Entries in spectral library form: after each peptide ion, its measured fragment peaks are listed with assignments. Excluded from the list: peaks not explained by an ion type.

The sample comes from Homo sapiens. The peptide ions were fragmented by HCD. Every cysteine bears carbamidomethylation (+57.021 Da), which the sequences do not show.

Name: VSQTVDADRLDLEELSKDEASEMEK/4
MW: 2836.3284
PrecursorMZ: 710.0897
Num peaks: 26
129.102 999 y1-H2O
130.086 271 y1-NH3
147.113 548 y1
159.113 374 a2
187.107 258 b2
258.145 251 y2-H2O
276.155 234 y2
297.155 120 b3-H2O
317.145 80 internal-SQT
398.203 72 b4-H2O
407.196 249 y3
577.253 213 y10^2
623.265 175 y5
633.794 74 y11^2
694.303 181 y6
698.312 137 y12^2
775.021 170 y20^3
823.346 165 y7
913.419 136 y24^3
920.356 101 y8-H2O
938.378 514 y8
1066.459 197 y9
1153.500 416 y10
1162.019 202 y20^2
1203.055 77 y21-NH3^2
1262.072 175 y22^2
Confidence in the match: 0.99

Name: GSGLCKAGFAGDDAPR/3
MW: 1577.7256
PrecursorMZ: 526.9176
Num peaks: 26
117.065 248 a2
120.081 753 Imm-F
127.050 60 b2-H2O
133.043 86 Imm-C(cam)
145.060 331 b2
175.119 83 y1
184.072 161 b3-H2O
272.171 259 y2
284.125 157 internal-DAP
343.207 396 y3
399.151 66 internal-DDAP
458.235 505 y4
520.910 230 p-H2O^3
552.770 95 y11^2
624.280 76 y12-NH3^2
630.283 999 y6
632.791 404 y12^2
633.288 460 y12^2+i
683.302 171 y7-H2O
701.320 562 y7
717.846 354 y14^2
731.345 257 b8
848.391 211 y8
878.421 161 b9
905.415 215 y9
976.447 215 y10
Confidence in the match: 0.99

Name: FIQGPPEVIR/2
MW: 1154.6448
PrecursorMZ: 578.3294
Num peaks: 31
84.045 149 Imm-E-H2O
86.097 999 Imm-L/I
101.071 389 Imm-Q
102.055 44 Imm-E
120.081 588 Imm-F
158.092 22 y1-NH3
175.119 153 y1
185.165 243 internal-VI-CO
186.087 69 internal-QG
213.160 200 internal-VI
227.103 19 internal-PE
233.165 847 a2
242.149 79 internal-IQ
261.160 192 b2
283.141 26 internal-QGP
288.203 56 y2
355.713 261 y6^2
387.271 100 y3
389.218 65 b3
439.248 327 y8-H2O^2
446.241 25 b4
448.256 31 y8^2
516.314 47 y4
613.366 172 y5
693.390 27 y6-NH3
710.418 398 y6
750.415 32 y7-NH3
767.440 777 y7
877.485 49 y8-H2O
878.473 203 y8-NH3
895.498 531 y8
Confidence in the match: 0.99

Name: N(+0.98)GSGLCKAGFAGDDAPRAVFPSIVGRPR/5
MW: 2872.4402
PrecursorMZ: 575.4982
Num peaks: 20
120.081 999 Imm-F
133.043 85 Imm-C(cam)
145.060 256 a2
173.056 303 b2
175.118 93 y1
232.092 43 a3
260.088 80 b3
299.096 40 b4-H2O
317.108 36 b4
441.269 78 y8^2
485.295 39 y4
508.306 311 y14^3
546.648 235 y15^3
584.989 101 y16^3
603.995 776 y17^3
627.674 764 y18^3
695.703 494 y20^3
719.383 385 y21^3
762.076 44 y22^3
762.409 91 y22^3+i
Confidence in the match: 0.99